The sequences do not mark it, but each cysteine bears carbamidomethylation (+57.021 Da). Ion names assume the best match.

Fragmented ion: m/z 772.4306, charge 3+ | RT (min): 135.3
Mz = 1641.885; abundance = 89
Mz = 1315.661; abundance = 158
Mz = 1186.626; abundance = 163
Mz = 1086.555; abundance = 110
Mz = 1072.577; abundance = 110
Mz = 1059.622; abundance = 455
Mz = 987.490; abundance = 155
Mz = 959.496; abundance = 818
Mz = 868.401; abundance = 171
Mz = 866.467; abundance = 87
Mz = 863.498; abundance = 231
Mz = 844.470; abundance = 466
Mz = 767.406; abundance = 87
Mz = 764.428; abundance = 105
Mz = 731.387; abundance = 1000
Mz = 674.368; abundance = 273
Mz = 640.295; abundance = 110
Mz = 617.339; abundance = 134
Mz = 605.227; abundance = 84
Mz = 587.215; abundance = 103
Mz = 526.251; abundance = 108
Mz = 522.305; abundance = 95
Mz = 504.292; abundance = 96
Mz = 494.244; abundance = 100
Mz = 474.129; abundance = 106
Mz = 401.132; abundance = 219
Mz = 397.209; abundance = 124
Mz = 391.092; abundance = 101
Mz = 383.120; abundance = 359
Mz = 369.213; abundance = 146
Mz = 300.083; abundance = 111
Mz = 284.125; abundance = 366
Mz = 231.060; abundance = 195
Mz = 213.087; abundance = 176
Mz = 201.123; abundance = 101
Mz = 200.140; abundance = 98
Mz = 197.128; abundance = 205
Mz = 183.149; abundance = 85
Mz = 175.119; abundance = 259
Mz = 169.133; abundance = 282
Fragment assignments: 1059.622: y9; 175.119: y1; 863.498: y7; 764.428: y6; 504.292: y4-H2O; 522.305: y4; 1641.885: y14
First choice: GIPVGIHPEEQVPVVEIVFTR 0.90
PTMs: none | Monoisotopic mass: 2314.2685 Da | Precursor error: +0.6 ppm | Share of listed intensity explained: 16% | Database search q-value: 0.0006 | Protein: DNA topoisomerase 4 subunit B (parE, Q1LKC8) | Location: 102-122 | Observed mass: 2314.270 Da | Order not shown by the fragments: G1-H7, P8-V12, P13-V14, E16-I17, V18-T20
Likely interfering peptide: DDCTLPDAIENIDIGGPTMLR/3 at m/z 772.70, with 231.060: b2; 391.092: b3; 605.227: b5; 617.339: y5; 674.368: y6; 731.387: y7; 844.470: y8; 959.496: y9; 1072.577: y10; 1186.626: y11; 1315.661: y12

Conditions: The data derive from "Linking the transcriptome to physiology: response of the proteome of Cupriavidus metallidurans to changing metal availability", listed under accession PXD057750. The analysed material came from Cupriavidus metallidurans CH34. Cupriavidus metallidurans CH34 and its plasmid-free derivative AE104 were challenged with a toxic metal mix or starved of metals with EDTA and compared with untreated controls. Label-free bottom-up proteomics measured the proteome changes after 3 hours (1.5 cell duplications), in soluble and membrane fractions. Sample conditions: medium: Tris-buffered mineral salt medium with sodium gluconate. Enzyme: trypsin. The measurements used Orbitrap Exploris 480 as the mass spectrometer and HCD for fragmentation.